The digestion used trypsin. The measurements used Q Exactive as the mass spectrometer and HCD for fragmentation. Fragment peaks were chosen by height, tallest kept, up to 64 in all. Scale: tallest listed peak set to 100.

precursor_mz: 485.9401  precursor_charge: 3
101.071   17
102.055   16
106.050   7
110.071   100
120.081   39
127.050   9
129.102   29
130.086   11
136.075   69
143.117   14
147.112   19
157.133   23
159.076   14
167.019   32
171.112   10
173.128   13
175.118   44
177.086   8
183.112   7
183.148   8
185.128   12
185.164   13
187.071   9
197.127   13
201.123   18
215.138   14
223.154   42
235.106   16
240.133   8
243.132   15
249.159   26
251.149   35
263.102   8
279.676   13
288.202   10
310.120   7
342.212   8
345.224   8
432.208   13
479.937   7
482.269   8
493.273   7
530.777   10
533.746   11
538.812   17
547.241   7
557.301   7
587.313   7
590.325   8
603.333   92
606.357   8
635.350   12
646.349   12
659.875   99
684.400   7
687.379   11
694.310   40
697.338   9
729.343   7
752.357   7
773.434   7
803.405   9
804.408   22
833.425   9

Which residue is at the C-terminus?
Arginine (R)

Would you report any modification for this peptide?
No, none to report.

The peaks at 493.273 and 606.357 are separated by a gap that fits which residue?
The distance between the peaks is 113.084, which fits the residue mass of leucine or isoleucine (L/I), 113.084.

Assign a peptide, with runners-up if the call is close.
HLELIYEINRR
Match probability: 0.99

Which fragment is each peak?
102.055	immonium E
110.071	immonium H
136.075	immonium Y
175.118	y1
215.138	int LE-CO
223.154	a2
243.132	int LE
251.149	b2
279.676	y4++
479.937	precursor-H2O+++
482.269	y7++
493.273	b4
538.812	y8++
603.333	y9++
606.357	b5
659.875	y10++
687.379	y5
833.425	y6-NH3

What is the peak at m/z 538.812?
The ion y8++ accounts for m/z 538.812: the last 8 residues (LIYEINRR), charge 2+.